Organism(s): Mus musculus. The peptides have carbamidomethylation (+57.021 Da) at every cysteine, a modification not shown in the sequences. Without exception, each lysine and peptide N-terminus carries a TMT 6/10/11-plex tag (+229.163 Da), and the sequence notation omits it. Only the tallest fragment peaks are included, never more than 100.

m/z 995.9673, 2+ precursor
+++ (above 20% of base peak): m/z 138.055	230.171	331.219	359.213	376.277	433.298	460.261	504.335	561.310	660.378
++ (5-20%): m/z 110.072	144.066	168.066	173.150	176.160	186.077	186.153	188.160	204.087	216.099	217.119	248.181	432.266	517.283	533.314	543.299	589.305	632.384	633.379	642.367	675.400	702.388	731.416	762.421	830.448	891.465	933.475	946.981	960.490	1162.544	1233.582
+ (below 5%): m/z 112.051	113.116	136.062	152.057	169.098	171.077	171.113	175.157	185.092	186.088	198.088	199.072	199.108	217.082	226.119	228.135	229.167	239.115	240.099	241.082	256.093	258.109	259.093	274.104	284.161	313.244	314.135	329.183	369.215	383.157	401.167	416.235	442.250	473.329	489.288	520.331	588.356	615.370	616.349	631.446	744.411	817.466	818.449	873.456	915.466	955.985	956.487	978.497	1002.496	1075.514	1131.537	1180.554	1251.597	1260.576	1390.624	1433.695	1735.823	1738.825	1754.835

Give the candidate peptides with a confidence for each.
ETTVASDS(ph)EEEAGK (98%)

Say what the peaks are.
y1 +K at 376.28 | y2 +G at 433.30 | y3 +A at 504.34 | y4 +E at 633.38 | y5 +E at 762.42 | y6 +E at 891.47 | b1 +E at 359.21 | b2 +T at 460.26 | b3 +T at 561.31 | b4 +V at 660.38 | b5 +A at 731.42 | b6 +S at 818.45 | b7 +D at 933.48 | y4-H2O at 615.37 | y4-NH3 at 616.35 | y5-H2O at 744.41 | y6-H2O at 873.46 | y7-H3PO4 at 960.49 | y8-H3PO4 at 1075.51 | y9-H3PO4 at 1162.54 | y10-H3PO4 at 1233.58 | y12-H3PO4 at 1433.70 | b2-H2O at 442.25 | b3-H2O at 543.30 | b4-H2O at 642.37 | b7-H2O at 915.47 | b8-H3PO4 at 1002.50 | b9-H3PO4 at 1131.54 | b10-H3PO4 at 1260.58 | a1 at 331.22 | a2 at 432.27 | a3 at 533.31 | a4 at 632.38 | prec-H3PO4(2+) at 946.98 | int VA at 171.11 | int EAG-H2O at 240.10 | int EE-H2O at 241.08 | int ASD-H2O at 256.09 | int EAG at 258.11 | int EE at 259.09 | int ASD at 274.10 | intact tag at 230.17

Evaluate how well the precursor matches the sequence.
The deviation from the calculated m/z of 995.9666 is +0.7 ppm.

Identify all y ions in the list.
y1, y2, y3, y4, y5 and y6.

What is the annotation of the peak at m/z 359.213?
m/z 359.213 is b1: the first residue (E), charge 1+.

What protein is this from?
Protein IWS1 homolog (Iws1, Q8C1D8), residues 379 to 392.